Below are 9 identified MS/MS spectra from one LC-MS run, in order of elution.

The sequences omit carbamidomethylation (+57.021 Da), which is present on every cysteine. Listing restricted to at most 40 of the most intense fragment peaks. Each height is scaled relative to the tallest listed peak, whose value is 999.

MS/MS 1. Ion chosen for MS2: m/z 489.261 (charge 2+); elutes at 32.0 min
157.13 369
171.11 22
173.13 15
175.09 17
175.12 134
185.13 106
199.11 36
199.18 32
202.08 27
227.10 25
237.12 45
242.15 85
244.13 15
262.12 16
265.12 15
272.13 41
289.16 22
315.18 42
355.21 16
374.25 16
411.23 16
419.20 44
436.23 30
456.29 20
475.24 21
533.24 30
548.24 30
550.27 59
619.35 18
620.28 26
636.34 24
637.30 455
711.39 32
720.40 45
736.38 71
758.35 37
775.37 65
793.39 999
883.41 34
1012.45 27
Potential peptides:
1. AIGVSNFNR 99%
Labelled peaks: 175.12 [y(1)] | 289.16 [y(2)] | 436.23 [y(3)] | 550.27 [y(4)] | 637.30 [y(5)] | 736.38 [y(6)] | 793.39 [y(7)] | 185.13 [b(2)] | 242.15 [b(3)] | 272.13 [y(2)-NH3] | 419.20 [y(3)-NH3] | 533.24 [y(4)-NH3] | 620.28 [y(5)-NH3] | 157.13 [a(2)] | 171.11 [internal IG] | 202.08 [internal SN] | 244.13 [internal GVS] | 262.12 [internal NF]

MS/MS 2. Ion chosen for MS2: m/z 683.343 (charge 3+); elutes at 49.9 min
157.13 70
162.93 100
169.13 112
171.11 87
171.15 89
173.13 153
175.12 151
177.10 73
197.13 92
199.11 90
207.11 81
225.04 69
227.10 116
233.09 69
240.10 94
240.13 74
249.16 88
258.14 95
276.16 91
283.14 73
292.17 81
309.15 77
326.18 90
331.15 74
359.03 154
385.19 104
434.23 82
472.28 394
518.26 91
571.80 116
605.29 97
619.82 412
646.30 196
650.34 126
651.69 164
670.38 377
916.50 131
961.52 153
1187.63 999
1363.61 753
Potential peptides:
1. LGCPGFTQPEYKPTPVEK 90%
Labelled peaks: 276.16 [y(2)] | 472.28 [y(4)] | 670.38 [y(6)] | 961.52 [y(8)] | 1187.63 [y(10)] | 171.11 [b(2)] | 331.15 [b(3)] | 258.14 [y(2)-H2O] | 518.26 [internal PEYK]

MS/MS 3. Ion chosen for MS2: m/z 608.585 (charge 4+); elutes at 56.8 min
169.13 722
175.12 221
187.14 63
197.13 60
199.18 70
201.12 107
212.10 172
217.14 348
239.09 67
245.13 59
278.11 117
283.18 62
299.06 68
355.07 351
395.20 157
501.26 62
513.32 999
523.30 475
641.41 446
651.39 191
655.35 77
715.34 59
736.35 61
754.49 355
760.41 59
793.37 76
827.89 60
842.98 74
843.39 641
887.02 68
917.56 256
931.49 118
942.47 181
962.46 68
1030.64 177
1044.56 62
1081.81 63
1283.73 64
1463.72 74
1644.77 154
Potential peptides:
1. IMGPNFSPGKKEDLYLKPIQR 85%
2. other 15%
Labelled peaks: 175.12 [y(1)] | 513.32 [y(4)] | 641.41 [y(5)] | 754.49 [y(6)] | 917.56 [y(7)] | 1030.64 [y(8)] | 245.13 [b(2)] | 217.14 [a(2)] | 283.18 [internal PGK] | 501.26 [internal KKED]

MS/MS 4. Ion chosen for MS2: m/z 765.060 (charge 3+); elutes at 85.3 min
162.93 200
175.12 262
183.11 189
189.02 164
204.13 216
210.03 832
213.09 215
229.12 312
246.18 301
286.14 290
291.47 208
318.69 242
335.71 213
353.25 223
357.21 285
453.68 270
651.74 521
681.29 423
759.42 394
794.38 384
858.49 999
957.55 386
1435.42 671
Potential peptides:
1. DGEKNHINAEEVVVGDLVEVK 90%
Labelled peaks: 246.18 [y(2)] | 759.42 [y(7)] | 858.49 [y(8)] | 957.55 [y(9)] | 681.29 [b(6)] | 794.38 [b(7)] | 357.21 [y(3)-H2O] | 286.14 [internal GDL]

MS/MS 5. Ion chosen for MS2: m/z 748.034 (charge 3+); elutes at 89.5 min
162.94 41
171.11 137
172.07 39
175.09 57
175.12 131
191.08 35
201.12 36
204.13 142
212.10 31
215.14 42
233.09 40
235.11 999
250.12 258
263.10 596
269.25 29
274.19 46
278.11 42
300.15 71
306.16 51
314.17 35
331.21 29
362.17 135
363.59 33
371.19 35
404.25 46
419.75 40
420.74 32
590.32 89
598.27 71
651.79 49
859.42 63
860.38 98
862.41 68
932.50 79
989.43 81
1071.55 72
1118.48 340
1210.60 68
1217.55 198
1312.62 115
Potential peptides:
1. DFVAGLEAQTYDDKVGETVGK 90%
Labelled peaks: 204.13 [y(2)] | 404.25 [y(4)] | 590.32 [y(6)] | 932.50 [y(9)] | 1210.60 [y(11)] | 263.10 [b(2)] | 362.17 [b(3)] | 235.11 [a(2)] | 171.11 [internal VA] | 201.12 [internal TV] | 300.15 [internal GLE] | 314.17 [internal LEA] | 371.19 [internal AGLE]

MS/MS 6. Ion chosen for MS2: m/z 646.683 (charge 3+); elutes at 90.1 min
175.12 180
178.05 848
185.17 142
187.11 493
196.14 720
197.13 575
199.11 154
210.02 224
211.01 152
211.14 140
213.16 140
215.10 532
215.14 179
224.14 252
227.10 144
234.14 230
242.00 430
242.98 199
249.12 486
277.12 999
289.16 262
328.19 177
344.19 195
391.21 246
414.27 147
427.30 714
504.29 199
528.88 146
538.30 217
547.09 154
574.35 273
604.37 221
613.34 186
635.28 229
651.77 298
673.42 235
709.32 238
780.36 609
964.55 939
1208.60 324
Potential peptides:
1. QIFELVDEPGHVLVQSK 90%
Labelled peaks: 234.14 [y(2)] | 574.35 [y(5)] | 673.42 [y(6)] | 964.55 [y(9)] | 344.19 [y(3)-H2O] | 538.30 [y(10)-H2O++] | 224.14 [b(2)-H2O] | 328.19 [internal LVD] | 391.21 [internal PGHV] | 504.29 [internal PGHVL]

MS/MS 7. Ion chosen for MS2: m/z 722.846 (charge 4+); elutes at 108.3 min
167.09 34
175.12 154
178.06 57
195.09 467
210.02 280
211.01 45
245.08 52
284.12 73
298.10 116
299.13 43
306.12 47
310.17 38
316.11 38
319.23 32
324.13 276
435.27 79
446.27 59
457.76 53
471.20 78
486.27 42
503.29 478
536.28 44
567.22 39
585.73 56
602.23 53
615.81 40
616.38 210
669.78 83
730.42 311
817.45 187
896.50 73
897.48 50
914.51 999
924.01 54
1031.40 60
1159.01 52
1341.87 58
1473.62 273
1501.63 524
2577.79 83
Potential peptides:
1. GHEFMWNEHLGYVLTCPSNLGTGLR 99%
Labelled peaks: 175.12 [y(1)] | 446.27 [y(4)] | 503.29 [y(5)] | 616.38 [y(6)] | 730.42 [y(7)] | 817.45 [y(8)] | 914.51 [y(9)] | 457.76 [y(9)++] | 195.09 [b(2)] | 324.13 [b(3)] | 471.20 [b(4)] | 602.23 [b(5)] | 1031.40 [b(8)] | 669.78 [b(11)++] | 1501.63 [b(12)] | 486.27 [y(5)-NH3] | 896.50 [y(9)-H2O] | 897.48 [y(9)-NH3] | 306.12 [b(3)-H2O] | 167.09 [a(2)] | 299.13 [internal PSN]

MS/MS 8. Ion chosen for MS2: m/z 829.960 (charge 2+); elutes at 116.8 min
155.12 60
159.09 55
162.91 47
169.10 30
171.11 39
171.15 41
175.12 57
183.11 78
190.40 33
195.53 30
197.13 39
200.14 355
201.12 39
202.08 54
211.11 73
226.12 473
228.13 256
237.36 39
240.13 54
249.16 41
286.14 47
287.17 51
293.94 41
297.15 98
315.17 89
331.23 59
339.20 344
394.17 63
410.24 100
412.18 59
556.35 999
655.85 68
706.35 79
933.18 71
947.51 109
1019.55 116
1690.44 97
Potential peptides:
1. NLSGGLVADYIPQLAK 90%
Labelled peaks: 331.23 [y(3)] | 556.35 [y(5)] | 947.51 [y(8)] | 228.13 [b(2)] | 315.17 [b(3)] | 201.12 [y(2)-NH3] | 211.11 [b(2)-NH3] | 297.15 [b(3)-H2O] | 412.18 [b(5)-NH3] | 200.14 [a(2)] | 287.17 [a(3)] | 171.11 [internal GL] | 202.08 [internal SGG] | 226.12 [internal PQ] | 286.14 [internal VAD] | 339.20 [internal IPQ] | 410.24 [internal PQLA]

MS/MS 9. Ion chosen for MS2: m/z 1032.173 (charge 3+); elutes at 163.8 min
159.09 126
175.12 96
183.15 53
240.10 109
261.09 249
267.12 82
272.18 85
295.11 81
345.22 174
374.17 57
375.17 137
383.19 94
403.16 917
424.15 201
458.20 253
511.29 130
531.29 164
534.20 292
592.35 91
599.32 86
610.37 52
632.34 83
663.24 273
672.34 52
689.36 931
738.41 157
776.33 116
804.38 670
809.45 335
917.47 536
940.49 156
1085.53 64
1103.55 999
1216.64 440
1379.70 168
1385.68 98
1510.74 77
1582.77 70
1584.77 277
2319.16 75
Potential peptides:
1. [Gln->pyro-Glu]-QMYLELPQGDKVQAMYIWIDGTGEGLR 90%
Labelled peaks: 175.12 [y(1)] | 345.22 [y(3)] | 531.29 [y(5)] | 632.34 [y(6)] | 689.36 [y(7)] | 804.38 [y(8)] | 917.47 [y(9)] | 1103.55 [y(10)] | 1216.64 [y(11)] | 1379.70 [y(12)] | 1510.74 [y(13)] | 1385.68 [b(12)] | 1584.77 [b(14)] | 672.34 [y(7)-NH3] | 1085.53 [y(10)-H2O] | 267.12 [internal MY-CO] | 295.11 [internal MY] | 159.09 [imm W]

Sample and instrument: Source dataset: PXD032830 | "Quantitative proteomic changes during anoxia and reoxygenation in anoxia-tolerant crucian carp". The study asks how the proteome of the anoxia-tolerant crucian carp responds to anoxia and reoxygenation. Brain, heart and liver from fish kept in normoxia, five days of anoxia, or five days of anoxia plus one day of reoxygenation (six fish per group) were analysed by label-free proteomics. Recorded for this sample: organism: Carassius carassius. Peptides were produced with trypsin as the protease. The instrument was Q Exactive.